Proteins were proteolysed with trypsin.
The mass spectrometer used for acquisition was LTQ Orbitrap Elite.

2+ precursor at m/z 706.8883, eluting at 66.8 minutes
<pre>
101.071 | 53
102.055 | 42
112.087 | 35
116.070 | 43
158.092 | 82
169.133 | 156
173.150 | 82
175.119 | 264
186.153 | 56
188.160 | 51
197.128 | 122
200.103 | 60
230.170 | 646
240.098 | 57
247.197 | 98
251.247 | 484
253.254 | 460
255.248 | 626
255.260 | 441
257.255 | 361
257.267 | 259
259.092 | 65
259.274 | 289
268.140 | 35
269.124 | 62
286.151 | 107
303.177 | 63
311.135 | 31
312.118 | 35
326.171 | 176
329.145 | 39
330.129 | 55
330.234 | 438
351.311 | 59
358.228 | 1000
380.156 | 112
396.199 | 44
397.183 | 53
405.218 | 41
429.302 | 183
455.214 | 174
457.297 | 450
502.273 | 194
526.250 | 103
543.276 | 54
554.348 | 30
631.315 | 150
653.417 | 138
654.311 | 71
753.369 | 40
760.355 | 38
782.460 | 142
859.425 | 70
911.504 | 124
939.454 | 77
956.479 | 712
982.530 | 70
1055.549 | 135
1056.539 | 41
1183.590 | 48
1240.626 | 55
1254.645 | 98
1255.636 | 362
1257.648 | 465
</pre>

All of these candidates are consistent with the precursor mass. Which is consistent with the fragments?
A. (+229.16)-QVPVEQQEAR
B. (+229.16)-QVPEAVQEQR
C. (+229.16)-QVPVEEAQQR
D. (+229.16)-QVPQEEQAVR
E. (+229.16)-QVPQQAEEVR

C = (+229.16)-QVPVEEAQQR. Count the b and y ions that match: 11 for A, 8 for B, 14 for C, 7 for D and 7 for E.

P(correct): 99%
Ions assigned: 175.119: y1, 303.177: y2, 502.273: y4, 631.315: y5, 760.355: y6, 859.425: y7, 956.479: y8, 1055.549: y9, 358.228: b1, 457.297: b2, 554.348: b3, 653.417: b4, 782.460: b5, 911.504: b6, 158.092: y1-NH3, 286.151: y2-NH3, 939.454: y8-NH3, 330.234: a1, 429.302: a2, 311.135: internal EAQ-H2O, 312.118: internal EEA-H2O, 326.171: internal PVE, 329.145: internal EAQ, 330.129: internal EEA, 455.214: internal PVEE, 526.250: internal PVEEA, 654.311: internal PVEEAQ, 101.071: Imm-Q, 102.055: Imm-E, 112.087: Imm-R-NH3, 230.170: whole tag